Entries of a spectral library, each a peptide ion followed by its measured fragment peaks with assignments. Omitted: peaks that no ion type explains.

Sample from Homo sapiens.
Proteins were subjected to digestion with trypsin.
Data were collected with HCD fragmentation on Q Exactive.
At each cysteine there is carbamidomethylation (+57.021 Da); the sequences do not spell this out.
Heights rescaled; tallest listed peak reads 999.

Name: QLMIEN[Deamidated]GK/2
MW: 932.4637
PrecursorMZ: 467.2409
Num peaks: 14
129.102 999 y1-H2O
130.086 507 y1-NH3
147.113 682 y1
186.123 119 y2-H2O
187.107 132 y2-NH3
204.134 178 y2
224.139 70 b2-H2O
319.160 128 y3
373.188 176 b3
430.195 63 y4-H2O
448.204 96 y4
458.236 98 precursor-H2O 2+
561.289 139 y5
692.328 120 y6
Assignment confidence: 0.99

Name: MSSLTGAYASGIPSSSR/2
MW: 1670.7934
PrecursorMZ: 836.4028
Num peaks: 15
136.076 303 imm Y
175.119 195 y1
191.085 266 a2
201.068 179 b2-H2O
219.080 529 b2
230.115 139 int. TGA
288.102 306 b3-H2O
533.265 999 y5
703.374 237 y7
790.407 504 y8
861.443 940 y9
1024.509 718 y10
1095.543 259 y11
1152.561 719 y12
1253.611 573 y13
Assignment confidence: 0.99

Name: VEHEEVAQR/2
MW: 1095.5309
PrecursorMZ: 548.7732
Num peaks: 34
158.092 42 y1-NH3
175.119 288 y1
200.103 36 int. AQ
201.123 136 a2
229.119 55 b2
239.114 85 int. EH-CO
249.098 145 int. EH-H2O
267.109 247 int. EH
286.150 46 y2-NH3
303.176 29 y2
348.167 59 b3-H2O
357.184 21 y3-NH3
366.178 157 b3
374.215 125 y3
378.141 65 int. EHE-H2O
396.151 66 int. EHE
425.711 36 y7-H2O 2+
426.207 23 y7-NH3 2+
434.717 999 y7 2+
467.224 20 a4
473.283 185 y4
490.232 133 y8-H2O 2+
495.217 62 b4
499.238 84 y8 2+
539.772 29 precursor-H2O 2+
584.313 38 y5-H2O
602.326 424 y5
624.261 37 b5
713.357 56 y6-H2O
714.348 26 y6-NH3
723.327 26 b6
731.367 627 y6
868.427 226 y7
997.479 33 y8
Assignment confidence: 0.99